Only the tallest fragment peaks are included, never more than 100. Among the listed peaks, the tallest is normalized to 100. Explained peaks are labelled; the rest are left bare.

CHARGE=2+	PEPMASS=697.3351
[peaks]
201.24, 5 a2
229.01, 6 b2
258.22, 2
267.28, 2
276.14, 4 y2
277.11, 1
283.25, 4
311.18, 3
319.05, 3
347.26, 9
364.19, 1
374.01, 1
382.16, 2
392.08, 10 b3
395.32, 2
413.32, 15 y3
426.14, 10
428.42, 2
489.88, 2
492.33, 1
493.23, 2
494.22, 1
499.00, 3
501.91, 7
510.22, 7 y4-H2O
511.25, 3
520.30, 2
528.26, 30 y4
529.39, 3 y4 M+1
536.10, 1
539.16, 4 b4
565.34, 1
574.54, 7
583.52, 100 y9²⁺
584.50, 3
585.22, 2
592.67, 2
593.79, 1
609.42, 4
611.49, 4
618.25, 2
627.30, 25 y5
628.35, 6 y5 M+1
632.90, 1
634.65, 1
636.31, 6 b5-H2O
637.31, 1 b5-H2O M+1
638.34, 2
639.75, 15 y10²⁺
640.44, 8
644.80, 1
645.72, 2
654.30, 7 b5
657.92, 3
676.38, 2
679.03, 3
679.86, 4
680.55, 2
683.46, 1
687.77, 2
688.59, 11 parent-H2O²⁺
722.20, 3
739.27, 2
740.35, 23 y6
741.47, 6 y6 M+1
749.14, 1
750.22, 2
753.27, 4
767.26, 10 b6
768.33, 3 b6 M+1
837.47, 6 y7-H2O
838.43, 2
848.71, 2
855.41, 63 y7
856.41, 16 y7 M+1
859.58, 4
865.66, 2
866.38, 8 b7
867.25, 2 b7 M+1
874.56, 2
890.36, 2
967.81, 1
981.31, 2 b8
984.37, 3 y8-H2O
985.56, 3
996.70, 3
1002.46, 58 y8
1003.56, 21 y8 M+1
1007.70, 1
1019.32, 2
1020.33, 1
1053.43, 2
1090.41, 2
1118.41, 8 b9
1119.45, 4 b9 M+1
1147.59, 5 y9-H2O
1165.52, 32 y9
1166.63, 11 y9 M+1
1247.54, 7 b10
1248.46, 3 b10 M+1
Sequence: DIYFDLVDHEK
ID confidence: 0.99
Modifications: none
Formula: C64H92N14O21
Precursor mass error: -0.4 ppm
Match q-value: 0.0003

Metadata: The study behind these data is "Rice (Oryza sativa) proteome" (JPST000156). Biological source: Oryza sativa. Experimental condition: material: undifferentiated cultured cells; extract: tryptic digest. Proteins were cut into peptides with trypsin. What were the spectra measured on? LTQ Orbitrap. Fragments were measured at unit resolution, so match them within 0.5 m/z.